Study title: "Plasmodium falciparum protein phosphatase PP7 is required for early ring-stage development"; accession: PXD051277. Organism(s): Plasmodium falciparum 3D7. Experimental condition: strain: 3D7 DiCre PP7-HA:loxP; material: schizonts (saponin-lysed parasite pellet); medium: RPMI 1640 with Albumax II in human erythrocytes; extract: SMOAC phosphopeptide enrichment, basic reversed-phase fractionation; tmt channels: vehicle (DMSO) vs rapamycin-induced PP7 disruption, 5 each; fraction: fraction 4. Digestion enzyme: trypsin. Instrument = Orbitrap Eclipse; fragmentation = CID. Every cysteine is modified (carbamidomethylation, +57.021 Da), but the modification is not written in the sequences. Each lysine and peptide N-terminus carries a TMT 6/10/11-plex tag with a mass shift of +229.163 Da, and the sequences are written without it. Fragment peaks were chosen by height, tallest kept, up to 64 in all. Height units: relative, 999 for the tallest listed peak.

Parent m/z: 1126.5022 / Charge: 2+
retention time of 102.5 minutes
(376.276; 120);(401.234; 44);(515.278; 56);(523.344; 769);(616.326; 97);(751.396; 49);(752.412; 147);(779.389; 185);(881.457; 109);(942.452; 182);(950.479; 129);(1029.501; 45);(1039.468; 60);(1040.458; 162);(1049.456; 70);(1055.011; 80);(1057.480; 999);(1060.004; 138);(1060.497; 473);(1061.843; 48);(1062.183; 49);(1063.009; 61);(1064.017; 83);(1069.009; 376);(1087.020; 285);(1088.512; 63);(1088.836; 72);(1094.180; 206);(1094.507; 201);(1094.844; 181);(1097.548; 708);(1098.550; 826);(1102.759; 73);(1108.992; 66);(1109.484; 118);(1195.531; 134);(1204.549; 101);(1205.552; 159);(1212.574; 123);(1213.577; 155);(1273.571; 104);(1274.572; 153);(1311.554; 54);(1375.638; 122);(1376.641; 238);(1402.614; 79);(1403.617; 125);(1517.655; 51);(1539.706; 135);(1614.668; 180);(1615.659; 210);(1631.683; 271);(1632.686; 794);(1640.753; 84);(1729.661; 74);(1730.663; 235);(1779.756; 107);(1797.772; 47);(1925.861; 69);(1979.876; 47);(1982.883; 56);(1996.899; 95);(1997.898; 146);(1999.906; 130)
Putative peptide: GNNTYYDFS(ph)ENDFK
Certainty: almost certain, 99%
PTMs: phosphorylation on S9
Elemental formula: C92[13C]8H141N20[15N]2O35P
Monoisotopic mass: 2250.9876 Da
Bonds covered: 11 of 13
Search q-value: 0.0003
Protein: Sentrin-specific protease 1 (PF3D7_1233900, Q8I583)
Order taken from the database: G1-N2, N11-D12
Interpreted peaks: 376.276 = y1 | 401.234 = b2 | 515.278 = b3 | 523.344 = y2 | 616.326 = b4 | 751.396 = a5 | 752.412 = y4 | 779.389 = b5 | 881.457 = y5 | 942.452 = b6 | 950.479 = y6-H3PO4 | 1039.468 = b7-H2O | 1040.458 = b7-NH3 | 1057.480 = b7 | 1097.548 = y7-H3PO4 | 1098.550 = y7-H3PO4 M+1 | 1195.531 = y7 | 1204.549 = b8 | 1212.574 = y8-H3PO4 | 1213.577 = y8-H3PO4 M+1 | 1273.571 = b9-H3PO4 | 1274.572 = b9-H3PO4 M+1 | 1375.638 = y9-H3PO4 | 1402.614 = b10-H3PO4 | 1403.617 = b10-H3PO4 M+1 | 1631.683 = b12-H3PO4 | 1729.661 = b12